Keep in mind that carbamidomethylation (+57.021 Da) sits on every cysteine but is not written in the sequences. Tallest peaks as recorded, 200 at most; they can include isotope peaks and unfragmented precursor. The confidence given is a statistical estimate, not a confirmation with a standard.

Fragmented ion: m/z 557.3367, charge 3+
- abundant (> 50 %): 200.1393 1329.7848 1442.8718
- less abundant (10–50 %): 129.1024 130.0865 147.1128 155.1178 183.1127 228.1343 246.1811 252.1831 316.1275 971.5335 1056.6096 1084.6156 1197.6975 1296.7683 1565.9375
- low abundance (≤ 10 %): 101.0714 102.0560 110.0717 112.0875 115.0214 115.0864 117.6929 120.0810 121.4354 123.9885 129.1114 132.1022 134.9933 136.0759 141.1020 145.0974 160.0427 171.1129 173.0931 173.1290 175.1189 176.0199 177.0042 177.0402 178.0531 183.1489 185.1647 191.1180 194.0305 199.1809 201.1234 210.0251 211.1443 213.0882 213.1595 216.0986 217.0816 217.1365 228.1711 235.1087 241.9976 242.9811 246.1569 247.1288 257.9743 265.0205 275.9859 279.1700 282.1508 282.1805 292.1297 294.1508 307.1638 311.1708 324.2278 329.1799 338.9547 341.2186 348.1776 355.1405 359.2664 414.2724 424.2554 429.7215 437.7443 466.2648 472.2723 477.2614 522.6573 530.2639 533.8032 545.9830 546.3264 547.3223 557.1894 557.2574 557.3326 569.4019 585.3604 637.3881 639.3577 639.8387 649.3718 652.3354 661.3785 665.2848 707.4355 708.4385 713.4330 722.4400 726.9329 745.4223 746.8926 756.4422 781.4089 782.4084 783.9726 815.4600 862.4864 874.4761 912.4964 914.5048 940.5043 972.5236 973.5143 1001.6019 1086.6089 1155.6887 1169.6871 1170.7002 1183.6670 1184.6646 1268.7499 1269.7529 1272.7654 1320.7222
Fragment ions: 1442.87 y13, 200.14 a2, 1329.78 y12, 147.11 y1, 228.13 b2, 129.10 y1-18, 246.18 y2, 130.09 y1-17, 120.08 imm F, 1272.77 y11, 359.27 y3, 569.40 y5, 341.22 b3, 228.17 y2-18, 185.16 int LV-28, 329.18 int LGGT, 171.11 int LG, 183.15 int PI-28, 213.16 int LV, 713.43 y13-17^2, 211.14 int PI, 324.23 int PIL, 102.06 imm E, 216.10 int GGT, 112.09 imm R-17
Sequence: NILGGTIFREPILVK
Confidence in the match: 99%
Lower-ranked matches: nothing close
Mods: none | Mass error: -2.6 ppm | Intensity explained: 49% | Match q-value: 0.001 | Protein: Isocitrate dehydrogenase [NADP] (ACA1_188050, L8GTE1) | Residues: 135-149 | Species: Acanthamoeba castellanii

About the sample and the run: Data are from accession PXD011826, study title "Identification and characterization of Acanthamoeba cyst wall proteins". Origin (species): Acanthamoeba castellanii str. Neff. Experimental condition: strain: Neff; material: purified mature cyst walls. Proteins were cut into peptides with trypsin.